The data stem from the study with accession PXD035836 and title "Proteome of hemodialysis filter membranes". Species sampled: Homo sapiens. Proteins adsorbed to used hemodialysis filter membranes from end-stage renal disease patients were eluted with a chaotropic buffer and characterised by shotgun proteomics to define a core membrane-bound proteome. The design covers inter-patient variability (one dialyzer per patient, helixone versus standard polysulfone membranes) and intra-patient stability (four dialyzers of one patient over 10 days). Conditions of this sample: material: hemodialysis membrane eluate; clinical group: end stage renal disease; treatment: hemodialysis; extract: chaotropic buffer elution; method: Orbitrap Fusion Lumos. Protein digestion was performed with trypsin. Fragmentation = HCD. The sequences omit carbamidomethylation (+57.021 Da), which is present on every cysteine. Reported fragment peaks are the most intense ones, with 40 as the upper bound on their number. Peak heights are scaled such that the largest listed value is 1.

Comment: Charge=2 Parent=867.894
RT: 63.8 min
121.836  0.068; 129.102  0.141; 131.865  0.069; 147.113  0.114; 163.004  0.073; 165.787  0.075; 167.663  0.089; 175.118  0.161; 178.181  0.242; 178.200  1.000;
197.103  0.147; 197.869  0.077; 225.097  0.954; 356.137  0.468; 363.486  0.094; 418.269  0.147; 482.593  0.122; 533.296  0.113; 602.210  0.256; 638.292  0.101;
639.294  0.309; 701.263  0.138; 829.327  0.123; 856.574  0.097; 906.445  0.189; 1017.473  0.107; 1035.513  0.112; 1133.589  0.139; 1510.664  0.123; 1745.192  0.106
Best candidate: SHMMDVQGSTQDSAIK
Confidence: 0.99
Modifications: none
Formula: C69H115N21O27S2
Calculated mass: 1733.7713 Da
Matched intensity: 53%
Source protein: Protein disulfide-isomerase A4 (PDIA4, P13667)
Location: 371-386
Species: Homo sapiens
Fragment ions:
121.836  0.068 (?); 129.102  0.141 (y1-H2O+); 131.865  0.069 (?); 147.113  0.114 (y1+); 163.004  0.073 (?); 165.787  0.075 (?); 167.663  0.089 (?); 175.118  0.161 (?); 178.181  0.242 (?); 178.200  1.000 (?);
197.103  0.147 (a2+); 197.869  0.077 (?); 225.097  0.954 (b2+); 356.137  0.468 (b3+); 363.486  0.094 (?); 418.269  0.147 (y4+); 482.593  0.122 (?); 533.296  0.113 (y5+); 602.210  0.256 (b5+); 638.292  0.101 (?);
639.294  0.309 (?); 701.263  0.138 (b6+); 829.327  0.123 (b7+); 856.574  0.097 (?); 906.445  0.189 (y9+); 1017.473  0.107 (y10-NH3+); 1035.513  0.112 (?); 1133.589  0.139 (y11+); 1510.664  0.123 (y14+); 1745.192  0.106 (?)